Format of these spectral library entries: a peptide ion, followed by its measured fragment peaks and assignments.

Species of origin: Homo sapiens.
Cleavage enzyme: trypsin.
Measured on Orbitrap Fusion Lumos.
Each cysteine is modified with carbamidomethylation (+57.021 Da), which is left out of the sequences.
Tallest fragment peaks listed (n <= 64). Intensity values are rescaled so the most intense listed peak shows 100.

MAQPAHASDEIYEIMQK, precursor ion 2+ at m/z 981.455
[160.944, 35]
[163.812, 28]
[207.828, 34]
[209.104, 35] [internal AH]
[224.322, 35]
[257.162, 47] [y2-H2O+]
[258.144, 42] [y2-NH3+]
[275.170, 39] [y2+]
[322.187, 88]
[406.207, 100] [y3+]
[519.303, 74] [y4+]
[608.297, 39] [a6+]
[636.301, 46] [b6+]
[642.791, 37]
[664.383, 43]
[707.335, 42] [b7+]
[732.353, 51] [y12++]
[816.386, 48] [y14++]
[821.383, 39]
[824.144, 42]
[833.708, 41]
[890.438, 43]
[909.398, 38] [b9+]
[1038.433, 73] [b10+]
[1078.161, 38]
[1151.525, 94] [b11+]
[1226.573, 46]
[1255.569, 70] [y10+]
[1315.567, 52]
[1326.621, 49] [y11+]
[1443.606, 73] [b13+]
[1444.636, 69]
[1517.004, 40]
[1556.709, 56] [b14+]
[1557.740, 48]
[1631.734, 49]
Probability correct: 0.99

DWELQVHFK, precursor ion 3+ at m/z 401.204
[110.071, 31] [H immonium]
[120.080, 39] [F immonium]
[120.089, 8]
[129.066, 7]
[129.102, 20] [y1-H2O+]
[130.064, 25]
[130.086, 8] [y1-NH3+]
[132.080, 29]
[136.075, 10]
[143.045, 26]
[147.112, 15] [y1+]
[149.109, 11]
[149.127, 36]
[149.135, 100]
[149.157, 28]
[149.176, 14]
[150.849, 8]
[159.092, 17] [W immonium]
[160.550, 7]
[169.134, 10]
[170.060, 28]
[175.118, 74]
[186.227, 9]
[187.086, 16]
[197.128, 33]
[199.087, 11]
[199.180, 16]
[204.133, 19]
[215.138, 41]
[229.118, 11]
[237.133, 13]
[256.108, 13]
[257.139, 19]
[274.118, 58] [a2+]
[284.102, 12] [b2-H2O+]
[285.134, 33]
[294.179, 28] [y2+]
[302.114, 13] [b2+]
[312.156, 10]
[353.181, 22]
[366.190, 11]
[431.238, 37] [y3+]
[441.746, 11] [y7-H2O++]
[530.306, 26] [y4+]
[641.347, 25]
[658.362, 13] [y5+]
[1121.948, 10]
Probability correct: 0.99

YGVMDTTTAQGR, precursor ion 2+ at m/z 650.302
[120.081, 2]
[129.102, 12]
[136.075, 30] [Y immonium]
[147.112, 3]
[155.117, 5]
[175.118, 7] [y1+]
[178.214, 4]
[193.097, 8] [a2+]
[203.121, 6] [internal VM-CO]
[217.081, 2] [internal DT]
[218.149, 5]
[221.091, 51] [b2+]
[231.114, 4] [internal VM]
[232.140, 9] [y2+]
[244.090, 2]
[244.165, 7]
[247.074, 4] [internal MD]
[249.122, 2]
[275.138, 7]
[289.187, 9]
[294.180, 3]
[320.160, 36] [b3+]
[343.171, 3] [y3-NH3+]
[344.197, 5]
[346.143, 2] [internal VMD]
[348.122, 2] [internal MDT]
[357.173, 2]
[360.199, 7] [y3+]
[362.209, 2]
[373.185, 2]
[375.203, 3]
[391.198, 2]
[402.270, 4]
[403.165, 2] [internal GVMD]
[431.235, 12] [y4+]
[433.244, 4]
[481.722, 2] [y9-H2O++]
[486.271, 2]
[532.284, 20] [y5+]
[566.230, 2] [b5+]
[615.323, 3] [y6-H2O+]
[632.354, 6]
[633.330, 32] [y6+]
[641.289, 2]
[641.800, 2]
[689.317, 2]
[690.347, 3]
[716.364, 3] [y7-H2O+]
[734.378, 53] [y7+]
[743.440, 4]
[813.383, 2]
[830.474, 3]
[831.393, 8] [y8-H2O+]
[832.385, 4] [y8-NH3+]
[849.403, 86] [y8+]
[886.418, 2]
[936.421, 2]
[958.530, 2]
[962.433, 9] [y9-H2O+]
[980.444, 100] [y9+]
[1071.614, 4]
[1079.514, 9] [y10+]
[1119.521, 2]
[1136.532, 22] [y11+]
Probability correct: 0.99

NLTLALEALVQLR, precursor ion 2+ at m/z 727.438
[136.641, 24]
[183.149, 24]
[188.622, 23]
[200.138, 48] [a2+]
[206.095, 24]
[228.134, 39] [b2+]
[311.169, 37] [b3-H2O+]
[413.069, 24]
[457.999, 27]
[515.333, 41] [y4+]
[628.407, 31] [y5+]
[699.448, 49] [y6+]
[828.497, 81] [y7+]
[941.571, 100] [y8+]
[1012.613, 92] [y9+]
[1125.690, 94] [y10+]
[1226.744, 40] [y11+]
[1227.741, 46] [y11+ M+1]
Probability correct: 0.99